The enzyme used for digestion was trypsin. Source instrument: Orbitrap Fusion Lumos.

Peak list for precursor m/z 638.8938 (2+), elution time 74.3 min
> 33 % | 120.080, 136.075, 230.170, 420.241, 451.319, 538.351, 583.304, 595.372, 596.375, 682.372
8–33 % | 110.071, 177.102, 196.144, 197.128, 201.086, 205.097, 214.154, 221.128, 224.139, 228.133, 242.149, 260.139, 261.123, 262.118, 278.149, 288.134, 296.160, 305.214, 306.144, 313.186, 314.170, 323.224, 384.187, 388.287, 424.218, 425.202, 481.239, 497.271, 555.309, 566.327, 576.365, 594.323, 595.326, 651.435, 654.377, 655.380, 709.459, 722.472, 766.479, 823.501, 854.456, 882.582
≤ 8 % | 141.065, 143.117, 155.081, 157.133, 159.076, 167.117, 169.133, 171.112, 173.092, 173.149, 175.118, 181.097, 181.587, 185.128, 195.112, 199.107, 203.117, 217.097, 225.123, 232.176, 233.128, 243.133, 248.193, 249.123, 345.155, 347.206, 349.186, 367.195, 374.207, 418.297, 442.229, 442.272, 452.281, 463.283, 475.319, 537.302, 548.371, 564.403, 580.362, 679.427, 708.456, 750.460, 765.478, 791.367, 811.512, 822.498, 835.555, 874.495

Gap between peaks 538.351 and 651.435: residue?
gap=113.084; residue=leucine or isoleucine (L/I); residue mass=113.084

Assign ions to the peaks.
451.32: y1, 538.35: y2, 651.44: y3, 722.47: y4, 835.56: y5, 242.15: b2, 313.19: b3, 442.23: b4, 555.31: b5, 224.14: b2-H2O, 225.12: b2-NH3, 296.16: b3-NH3, 424.22: b4-H2O, 425.20: b4-NH3, 537.30: b5-H2O, 214.15: a2, 314.17: int LAE, 305.21: whole tag

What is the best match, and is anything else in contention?
1. QLAELAISK[+304.2071] 0.99

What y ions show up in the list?
y1, y2, y3, y4 and y5.

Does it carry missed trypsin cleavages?
No missed cleavages.

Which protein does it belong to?
Coatomer subunit beta' (Copb2, O55029), residues 672 to 680.